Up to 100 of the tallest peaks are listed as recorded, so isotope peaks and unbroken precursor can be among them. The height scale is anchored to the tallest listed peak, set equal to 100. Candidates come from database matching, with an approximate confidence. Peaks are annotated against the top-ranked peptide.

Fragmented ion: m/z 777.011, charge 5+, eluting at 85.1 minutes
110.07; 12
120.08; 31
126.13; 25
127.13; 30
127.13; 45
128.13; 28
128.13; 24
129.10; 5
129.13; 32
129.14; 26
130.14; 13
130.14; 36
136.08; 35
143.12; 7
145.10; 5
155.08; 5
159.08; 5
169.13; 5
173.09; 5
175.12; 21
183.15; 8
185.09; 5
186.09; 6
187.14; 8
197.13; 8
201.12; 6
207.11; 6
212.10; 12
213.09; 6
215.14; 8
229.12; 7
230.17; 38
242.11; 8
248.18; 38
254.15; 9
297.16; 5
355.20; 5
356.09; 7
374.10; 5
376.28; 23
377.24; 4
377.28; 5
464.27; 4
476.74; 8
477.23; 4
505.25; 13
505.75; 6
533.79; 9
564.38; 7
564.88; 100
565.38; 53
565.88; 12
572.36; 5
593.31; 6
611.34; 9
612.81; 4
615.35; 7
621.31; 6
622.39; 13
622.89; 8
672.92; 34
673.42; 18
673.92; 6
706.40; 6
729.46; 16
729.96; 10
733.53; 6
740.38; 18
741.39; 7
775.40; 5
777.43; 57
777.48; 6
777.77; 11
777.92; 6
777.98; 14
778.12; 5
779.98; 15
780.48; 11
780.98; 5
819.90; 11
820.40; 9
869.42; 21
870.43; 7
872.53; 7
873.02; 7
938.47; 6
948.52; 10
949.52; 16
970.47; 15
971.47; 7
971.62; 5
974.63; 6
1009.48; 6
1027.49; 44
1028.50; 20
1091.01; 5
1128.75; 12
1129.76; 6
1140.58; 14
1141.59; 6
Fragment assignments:
376.28,y1
733.53,y2
1128.75,y6
564.88,y6^2
622.39,y7^2
672.92,y8^2
729.46,y9^2
779.98,y10^2
872.53,y12^2
377.24,b1
464.27,b2
611.34,b3
740.38,b4
869.42,b5
970.47,b6
1027.49,b7
1140.58,b8
1009.48,b7-H2O
145.10,internal TA-CO
155.08,internal TA-H2O
159.08,internal TG
173.09,internal TA
185.09,internal DP-CO
186.09,internal GQ
187.14,internal IT-CO
197.13,internal IT-H2O
201.12,internal SL
213.09,internal DP
215.14,internal IT
297.16,internal PAQ
120.08,imm F
136.08,imm Y
230.17,tag ion
126.13,reporter
127.13,reporter
127.13,reporter
128.13,reporter
128.13,reporter
129.13,reporter
129.14,reporter
130.14,reporter
130.14,reporter
377.28,y1+i
565.38,y6^2+i
565.88,y6^2+2i
622.89,y7^2+i
673.42,y8^2+i
673.92,y8^2+2i
729.96,y9^2+i
741.39,b4+i
780.48,y10^2+i
780.98,y10^2+2i
870.43,b5+i
873.02,y12^2+i
971.47,b6+i
1028.50,b7+i
1129.76,y6+i
1141.59,b8+i
Leading candidate: [TMT6plex]-FSFEETGITASFYGGSLNGQTITDPAQVK[TMT6plex]K[TMT6plex]
Certainty: 0.90
Modifications: a TMT 6/10/11-plex tag on the N-terminus, a TMT 6/10/11-plex tag on K29 and a TMT 6/10/11-plex tag on K30; Elemental formula: C167[13C]12H277N38[15N]3O54; Monoisotopic mass: 3880.0503 Da; Explained intensity: 71%; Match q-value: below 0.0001; Species: Synechococcus elongatus; Precursor neutral mass: 3880.019 Da; Order not shown by the fragments: T9-N18, G19-Q20, P25-V28

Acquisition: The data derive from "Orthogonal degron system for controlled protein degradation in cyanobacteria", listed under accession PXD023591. Taxonomy: Synechococcus elongatus PCC 7942 = FACHB-805. Sample conditions: strain: PCC 7942; method: TMT labelling, nanoLC-MS/MS Q Exactive HF-X, HCD DDA; mixed conditions: uninduced, 2 h induced, 4 h induced degron system (3 replicates each). Protein digestion was performed with trypsin.